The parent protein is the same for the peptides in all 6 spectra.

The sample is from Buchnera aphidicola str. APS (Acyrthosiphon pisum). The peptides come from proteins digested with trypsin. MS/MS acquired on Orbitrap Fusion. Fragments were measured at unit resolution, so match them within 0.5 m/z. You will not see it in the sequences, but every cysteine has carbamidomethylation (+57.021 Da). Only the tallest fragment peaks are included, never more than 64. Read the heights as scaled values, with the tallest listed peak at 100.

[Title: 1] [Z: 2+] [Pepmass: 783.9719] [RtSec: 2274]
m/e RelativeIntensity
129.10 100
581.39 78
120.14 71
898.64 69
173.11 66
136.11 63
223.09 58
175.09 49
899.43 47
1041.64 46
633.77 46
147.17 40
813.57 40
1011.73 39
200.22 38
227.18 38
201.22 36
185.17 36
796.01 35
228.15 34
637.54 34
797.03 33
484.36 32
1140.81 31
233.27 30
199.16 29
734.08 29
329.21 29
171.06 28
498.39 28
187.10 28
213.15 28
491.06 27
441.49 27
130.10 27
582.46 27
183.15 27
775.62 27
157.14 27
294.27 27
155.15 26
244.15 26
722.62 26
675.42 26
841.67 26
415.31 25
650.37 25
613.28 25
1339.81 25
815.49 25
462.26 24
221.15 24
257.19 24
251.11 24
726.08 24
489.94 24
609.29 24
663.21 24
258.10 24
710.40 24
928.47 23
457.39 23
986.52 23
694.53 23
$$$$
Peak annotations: immonium F 120.14, y1-H2O 157.14, y1 175.09, a2 200.22, y2-NH3 257.19, y4 484.36, y5 581.39, y5 M+1 582.46, y6 694.53, y7 841.67, y8 898.64, b9 986.52, y9 1011.73, y10 1140.81, y12 1339.81
Top hit: KVAQEIGFLPPLVR (confident, 99%)

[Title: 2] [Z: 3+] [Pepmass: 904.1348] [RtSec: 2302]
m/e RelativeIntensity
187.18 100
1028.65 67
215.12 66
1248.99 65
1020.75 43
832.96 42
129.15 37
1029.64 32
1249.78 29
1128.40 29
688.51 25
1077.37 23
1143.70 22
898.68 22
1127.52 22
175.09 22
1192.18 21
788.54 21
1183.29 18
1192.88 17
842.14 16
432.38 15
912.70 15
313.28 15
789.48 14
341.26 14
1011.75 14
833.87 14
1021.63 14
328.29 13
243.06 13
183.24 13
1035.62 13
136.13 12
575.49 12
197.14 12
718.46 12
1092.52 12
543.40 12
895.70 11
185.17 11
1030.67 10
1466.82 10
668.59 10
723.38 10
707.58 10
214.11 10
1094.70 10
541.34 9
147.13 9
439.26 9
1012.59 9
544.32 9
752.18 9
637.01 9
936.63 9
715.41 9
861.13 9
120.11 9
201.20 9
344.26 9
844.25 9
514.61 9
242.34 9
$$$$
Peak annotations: y1 175.09, a2 187.18, b2-H2O 197.14, b2 215.12, b3 328.29, b4-H2O 439.26, y5 575.49, y6 688.51, y19 3+ 718.46, y20 3+ 752.18, y22 3+ or b15-H2O 2+ 832.96, b15 2+ 842.14, y15 2+ 844.25, y16 2+ 912.70, y18 2+ 1020.75, y9 1028.65, y9 M+1 1029.64, y19 2+ 1077.37, y20 2+ 1127.52, y10 1143.70, y21-H2O 2+ 1183.29, y21 2+ 1192.18, y22 2+ 1248.99
Top hit: TILETLSEHADTQKDPNELTSIVR (confident, 99%)

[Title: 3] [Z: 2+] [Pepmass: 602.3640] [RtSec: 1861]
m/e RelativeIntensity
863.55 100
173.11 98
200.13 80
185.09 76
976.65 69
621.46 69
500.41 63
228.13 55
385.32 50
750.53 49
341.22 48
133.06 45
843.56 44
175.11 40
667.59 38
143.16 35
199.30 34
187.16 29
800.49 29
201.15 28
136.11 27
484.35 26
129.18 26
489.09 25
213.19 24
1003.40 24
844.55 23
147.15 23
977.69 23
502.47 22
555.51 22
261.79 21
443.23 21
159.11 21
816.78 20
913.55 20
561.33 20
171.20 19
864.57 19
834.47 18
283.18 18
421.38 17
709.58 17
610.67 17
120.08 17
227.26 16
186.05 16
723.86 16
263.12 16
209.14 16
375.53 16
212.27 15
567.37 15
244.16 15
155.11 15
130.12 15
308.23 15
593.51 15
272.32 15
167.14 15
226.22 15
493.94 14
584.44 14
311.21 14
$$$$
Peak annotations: y1 175.11, a2 200.13, b2 228.13, y5 2+ 311.21, b3 341.22, y3 385.32, y4 484.35, precursor-H2O 2+ 593.51, y5 621.46, y6 750.53, y7 863.55, y7 M+1 864.57, y8 976.65, y8 M+1 977.69
Top hit: NLLLEHVPIR (confident, 99%)

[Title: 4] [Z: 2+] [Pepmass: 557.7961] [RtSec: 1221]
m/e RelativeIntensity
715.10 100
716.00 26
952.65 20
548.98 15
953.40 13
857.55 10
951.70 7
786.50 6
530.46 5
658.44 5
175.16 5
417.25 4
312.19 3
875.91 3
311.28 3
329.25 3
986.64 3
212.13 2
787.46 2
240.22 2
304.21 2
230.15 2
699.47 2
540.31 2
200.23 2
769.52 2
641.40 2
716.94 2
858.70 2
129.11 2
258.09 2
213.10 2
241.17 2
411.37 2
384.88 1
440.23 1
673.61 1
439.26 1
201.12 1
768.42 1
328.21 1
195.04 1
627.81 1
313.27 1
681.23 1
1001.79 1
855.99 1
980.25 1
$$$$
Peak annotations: y1 175.16, a2 230.15, b2-H2O 240.22, y2 304.21, b3-H2O 311.28, b3-NH3 312.19, b3 329.25, y3 417.25, y4 530.46, precursor-H2O 2+ 548.98, y5 658.44, y6-NH3 769.52, y6 786.50, y6 M+1 787.46, y7 857.55, y7 M+1 858.70, y8 986.64
Top hit: QEAQQLLER (confident, 99%)

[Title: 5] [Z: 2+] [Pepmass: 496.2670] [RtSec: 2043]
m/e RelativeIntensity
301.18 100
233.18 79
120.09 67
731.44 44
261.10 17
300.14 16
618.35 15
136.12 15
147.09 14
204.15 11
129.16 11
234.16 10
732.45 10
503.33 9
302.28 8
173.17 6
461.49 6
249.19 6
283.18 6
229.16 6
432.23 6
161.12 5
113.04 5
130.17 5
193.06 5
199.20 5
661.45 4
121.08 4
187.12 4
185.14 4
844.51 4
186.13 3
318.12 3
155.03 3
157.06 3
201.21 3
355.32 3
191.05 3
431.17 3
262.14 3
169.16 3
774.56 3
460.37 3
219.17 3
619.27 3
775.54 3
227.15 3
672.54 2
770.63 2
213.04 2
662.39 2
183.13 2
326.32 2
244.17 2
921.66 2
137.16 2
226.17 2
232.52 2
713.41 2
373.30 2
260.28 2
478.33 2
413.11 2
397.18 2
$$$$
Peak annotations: y1-H2O 129.16, y1 147.09, y2-NH3 187.12, y2 204.15, a2 233.18, b2 261.10, y3-H2O 283.18, y3 301.18, y4 432.23, y5 503.33, y6 618.35, y6 M+1 619.27, y7-H2O 713.41, y7 731.44, y7 M+1 732.45, y8 844.51
Top hit: FILDAMPGK (confident, 99%)

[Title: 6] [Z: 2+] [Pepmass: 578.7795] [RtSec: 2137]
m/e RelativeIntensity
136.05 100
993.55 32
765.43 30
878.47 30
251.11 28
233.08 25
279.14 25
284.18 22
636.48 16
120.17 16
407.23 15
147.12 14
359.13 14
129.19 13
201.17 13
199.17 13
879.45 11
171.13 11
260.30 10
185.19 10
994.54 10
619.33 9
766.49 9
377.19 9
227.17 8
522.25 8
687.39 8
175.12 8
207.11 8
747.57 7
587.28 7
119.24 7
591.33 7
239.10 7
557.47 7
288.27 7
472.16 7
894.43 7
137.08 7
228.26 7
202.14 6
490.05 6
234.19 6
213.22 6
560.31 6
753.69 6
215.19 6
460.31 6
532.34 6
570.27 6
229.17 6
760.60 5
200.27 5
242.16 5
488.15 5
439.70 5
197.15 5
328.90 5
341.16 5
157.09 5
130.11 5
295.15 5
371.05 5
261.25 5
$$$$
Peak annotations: immonium F 120.17, y1-H2O 129.19, y1 147.12, y2-H2O 242.16, a2 251.11, y2 260.30, b2 279.14, y3 407.23, y4 522.25, y5-NH3 619.33, y5 636.48, y6 765.43, y6 M+1 766.49, y7 878.47, y7 M+1 879.45, y8 993.55, y8 M+1 994.54
Top hit: YDLENDFIK (confident, 99%)

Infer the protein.
Flagellar biosynthesis protein FlhA (flhA, P57335).

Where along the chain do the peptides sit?
FILDAMPGK (155-163), YDLENDFIK (332-340), KVAQEIGFLPPLVR (396-409), QEAQQLLER (510-518), NLLLEHVPIR (546-555), TILETLSEHADTQKDPNELTSIVR (559-582).

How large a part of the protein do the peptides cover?
The sequence coverage is 75 of 696 residues, equal to 11%.